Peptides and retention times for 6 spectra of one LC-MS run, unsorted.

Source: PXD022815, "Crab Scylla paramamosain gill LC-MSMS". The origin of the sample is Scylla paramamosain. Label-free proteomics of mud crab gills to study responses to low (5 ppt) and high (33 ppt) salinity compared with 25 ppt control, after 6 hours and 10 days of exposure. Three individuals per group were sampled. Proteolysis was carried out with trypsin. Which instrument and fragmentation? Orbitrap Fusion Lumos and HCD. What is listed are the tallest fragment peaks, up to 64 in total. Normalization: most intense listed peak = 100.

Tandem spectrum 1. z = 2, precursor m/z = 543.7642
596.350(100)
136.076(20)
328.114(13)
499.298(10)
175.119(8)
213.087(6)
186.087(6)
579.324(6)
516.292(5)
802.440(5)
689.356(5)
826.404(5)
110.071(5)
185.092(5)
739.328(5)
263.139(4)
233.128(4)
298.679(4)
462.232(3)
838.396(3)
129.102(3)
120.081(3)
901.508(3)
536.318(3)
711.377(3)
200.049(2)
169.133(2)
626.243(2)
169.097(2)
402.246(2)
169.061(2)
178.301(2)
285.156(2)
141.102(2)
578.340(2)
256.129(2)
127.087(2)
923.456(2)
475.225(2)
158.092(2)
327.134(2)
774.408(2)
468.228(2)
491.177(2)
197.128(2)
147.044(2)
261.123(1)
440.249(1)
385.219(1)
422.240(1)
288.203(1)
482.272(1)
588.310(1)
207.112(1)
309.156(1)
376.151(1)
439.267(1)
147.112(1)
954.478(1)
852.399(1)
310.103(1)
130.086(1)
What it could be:
1. YPDDPPNIR (99%)
Annotated peaks: 175.119 y1 +R, 288.203 y2 +I, 402.246 y3 +N, 499.298 y4 +P, 596.350 y5 +P, 298.679 y5^2, 711.377 y6 +D, 826.404 y7 +D, 923.456 y8 +P, 462.232 y8^2, 261.123 b2 +YP, 376.151 b3 +D, 491.177 b4 +D, 158.092 y1-NH3, 385.219 y3-NH3, 482.272 y4-NH3, 579.324 y5-NH3, 233.128 a2, 185.092 internal PD-CO, 213.087 internal PD, 309.156 internal PPN, 328.114 internal PDD, 422.240 internal PPNI, 136.076 imm(Y)
RT (min): 19.8

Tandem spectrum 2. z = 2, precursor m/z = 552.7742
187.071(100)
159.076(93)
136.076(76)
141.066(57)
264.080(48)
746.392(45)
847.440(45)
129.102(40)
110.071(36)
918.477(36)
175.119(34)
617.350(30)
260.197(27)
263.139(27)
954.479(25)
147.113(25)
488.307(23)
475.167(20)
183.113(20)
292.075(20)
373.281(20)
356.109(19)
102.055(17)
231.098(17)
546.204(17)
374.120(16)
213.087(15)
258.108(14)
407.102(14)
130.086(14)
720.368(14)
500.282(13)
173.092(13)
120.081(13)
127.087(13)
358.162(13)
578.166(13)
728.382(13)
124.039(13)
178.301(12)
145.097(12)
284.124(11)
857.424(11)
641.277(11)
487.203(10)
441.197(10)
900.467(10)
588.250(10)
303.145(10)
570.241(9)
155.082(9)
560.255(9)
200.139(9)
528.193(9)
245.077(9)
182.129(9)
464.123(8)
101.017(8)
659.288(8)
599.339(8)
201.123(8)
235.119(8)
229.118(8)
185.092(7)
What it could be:
1. GEATEEDLLK (99%)
Annotated peaks: 147.113 y1 +K, 260.197 y2 +L, 373.281 y3 +L, 488.307 y4 +D, 617.350 y5 +E, 746.392 y6 +E, 847.440 y7 +T, 918.477 y8 +A, 187.071 b2 +GE, 258.108 b3 +A, 129.102 y1-H2O, 130.086 y1-NH3, 599.339 y5-H2O, 728.382 y6-H2O, 900.467 y8-H2O, 159.076 a2, 356.109 internal EED-H2O, 358.162 internal EDL, 374.120 internal EED, 475.167 internal TEED, 487.203 internal EEDL, 102.055 imm(E)
RT (min): 21.4

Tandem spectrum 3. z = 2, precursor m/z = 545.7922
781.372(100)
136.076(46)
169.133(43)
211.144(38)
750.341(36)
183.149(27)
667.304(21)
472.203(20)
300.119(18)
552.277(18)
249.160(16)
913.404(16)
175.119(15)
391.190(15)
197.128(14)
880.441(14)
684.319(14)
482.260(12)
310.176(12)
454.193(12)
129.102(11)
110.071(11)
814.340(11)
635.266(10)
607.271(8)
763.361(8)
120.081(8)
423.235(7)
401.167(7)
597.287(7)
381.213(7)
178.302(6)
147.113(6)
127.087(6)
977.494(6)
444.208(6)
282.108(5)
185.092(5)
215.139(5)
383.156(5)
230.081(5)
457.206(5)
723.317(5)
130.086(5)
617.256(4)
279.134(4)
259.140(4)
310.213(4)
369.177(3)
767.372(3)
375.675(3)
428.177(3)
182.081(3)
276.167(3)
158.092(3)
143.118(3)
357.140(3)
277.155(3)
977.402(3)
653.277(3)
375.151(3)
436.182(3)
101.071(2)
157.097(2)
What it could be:
1. LPVPSDTAYK (99%)
Annotated peaks: 147.113 y1 +K, 310.176 y2 +Y, 381.213 y3 +A, 482.260 y4 +T, 597.287 y5 +D, 684.319 y6 +S, 781.372 y7 +P, 391.190 y7^2, 880.441 y8 +V, 977.494 y9 +P, 211.144 b2 +LP, 310.213 b3 +V, 129.102 y1-H2O, 130.086 y1-NH3, 763.361 y7-H2O, 183.149 a2, 157.097 internal PS-CO, 169.133 internal PV-CO, 185.092 internal PS, 197.128 internal PV, 282.108 internal PSD-H2O, 300.119 internal PSD, 375.151 internal SDTA, 401.167 internal PSDT, 472.203 internal PSDTA, 635.266 internal PSDTAY, 136.076 imm(Y)
RT (min): 22.5

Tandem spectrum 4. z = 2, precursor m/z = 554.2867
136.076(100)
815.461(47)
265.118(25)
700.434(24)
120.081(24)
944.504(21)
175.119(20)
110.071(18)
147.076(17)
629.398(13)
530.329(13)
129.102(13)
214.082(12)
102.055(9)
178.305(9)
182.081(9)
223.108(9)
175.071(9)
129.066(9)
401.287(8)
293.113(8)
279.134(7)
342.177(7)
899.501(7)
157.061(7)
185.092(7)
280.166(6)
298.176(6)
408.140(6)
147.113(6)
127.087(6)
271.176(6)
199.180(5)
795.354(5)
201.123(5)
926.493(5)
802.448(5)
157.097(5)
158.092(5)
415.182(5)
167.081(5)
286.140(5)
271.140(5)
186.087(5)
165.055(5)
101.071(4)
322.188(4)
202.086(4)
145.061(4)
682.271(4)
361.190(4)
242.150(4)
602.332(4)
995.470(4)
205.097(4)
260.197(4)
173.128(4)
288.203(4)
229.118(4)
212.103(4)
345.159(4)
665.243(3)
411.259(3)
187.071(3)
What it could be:
1. YEDAVELIR (99%)
Annotated peaks: 175.119 y1 +R, 288.203 y2 +I, 401.287 y3 +L, 530.329 y4 +E, 629.398 y5 +V, 700.434 y6 +A, 815.461 y7 +D, 944.504 y8 +E, 293.113 b2 +YE, 408.140 b3 +D, 158.092 y1-NH3, 271.176 y2-NH3, 926.493 y8-H2O, 265.118 a2, 187.071 internal DA, 201.123 internal VE-CO, 229.118 internal VE, 286.140 internal DAV, 415.182 internal EDAV, 102.055 imm(E), 136.076 imm(Y)
RT (min): 32.7

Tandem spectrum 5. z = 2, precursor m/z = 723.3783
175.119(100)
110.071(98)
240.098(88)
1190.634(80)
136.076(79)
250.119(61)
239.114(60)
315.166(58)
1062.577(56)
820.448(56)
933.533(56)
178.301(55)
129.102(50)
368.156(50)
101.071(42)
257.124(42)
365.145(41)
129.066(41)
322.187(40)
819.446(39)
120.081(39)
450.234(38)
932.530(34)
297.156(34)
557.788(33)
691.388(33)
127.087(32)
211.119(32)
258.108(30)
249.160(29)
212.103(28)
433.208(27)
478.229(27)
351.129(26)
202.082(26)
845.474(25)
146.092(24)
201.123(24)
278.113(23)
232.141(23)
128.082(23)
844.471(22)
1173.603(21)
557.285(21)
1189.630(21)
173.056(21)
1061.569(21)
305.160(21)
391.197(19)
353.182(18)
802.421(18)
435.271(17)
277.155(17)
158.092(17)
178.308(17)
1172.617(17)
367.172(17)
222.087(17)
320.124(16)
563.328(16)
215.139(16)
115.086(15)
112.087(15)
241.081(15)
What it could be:
1. QQQELQQQIFR (99%)
Annotated peaks: 175.119 y1 +R, 322.187 y2 +F, 435.271 y3 +I, 563.328 y4 +Q, 691.388 y5 +Q, 819.446 y6 +Q, 932.530 y7 +L, 1061.569 y8 +E, 1189.630 y9 +Q, 257.124 b2 +QQ, 158.092 y1-NH3, 305.160 y2-NH3, 802.421 y6-NH3, 239.114 b2-H2O, 240.098 b2-NH3, 367.172 b3-H2O, 368.156 b3-NH3, 101.071 a1, 112.087 imm(R-NH3), 120.081 imm(F)
RT (min): 26.9

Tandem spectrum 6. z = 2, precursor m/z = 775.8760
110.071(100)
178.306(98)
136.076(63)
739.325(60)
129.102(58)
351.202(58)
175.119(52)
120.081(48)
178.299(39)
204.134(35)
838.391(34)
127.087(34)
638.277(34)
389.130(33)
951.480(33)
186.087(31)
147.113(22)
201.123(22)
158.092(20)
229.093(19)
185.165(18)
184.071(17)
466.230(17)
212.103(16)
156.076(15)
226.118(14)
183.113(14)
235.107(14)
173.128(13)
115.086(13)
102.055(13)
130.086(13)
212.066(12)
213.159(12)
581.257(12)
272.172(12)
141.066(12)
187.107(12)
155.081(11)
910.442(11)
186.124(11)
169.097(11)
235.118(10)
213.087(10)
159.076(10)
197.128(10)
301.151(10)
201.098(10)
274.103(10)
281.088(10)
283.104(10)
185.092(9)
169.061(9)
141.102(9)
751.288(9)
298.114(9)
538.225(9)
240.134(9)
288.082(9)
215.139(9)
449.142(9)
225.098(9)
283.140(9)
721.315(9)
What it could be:
1. ANNNSVLVTGDDFGK (99%)
Annotated peaks: 147.113 y1 +K, 204.134 y2 +G, 351.202 y3 +F, 466.230 y4 +D, 581.257 y5 +D, 638.277 y6 +G, 739.325 y7 +T, 838.391 y8 +V, 951.480 y9 +L, 186.087 b2 +AN, 129.102 y1-H2O, 130.086 y1-NH3, 186.124 y2-H2O, 187.107 y2-NH3, 721.315 y7-H2O, 169.061 b2-NH3, 283.104 b3-NH3, 158.092 a2, 274.103 internal TGD, 283.140 internal NSV-H2O, 288.082 internal GDD, 301.151 internal NSV, 389.130 internal TGDD, 120.081 imm(F)
RT (min): 29.1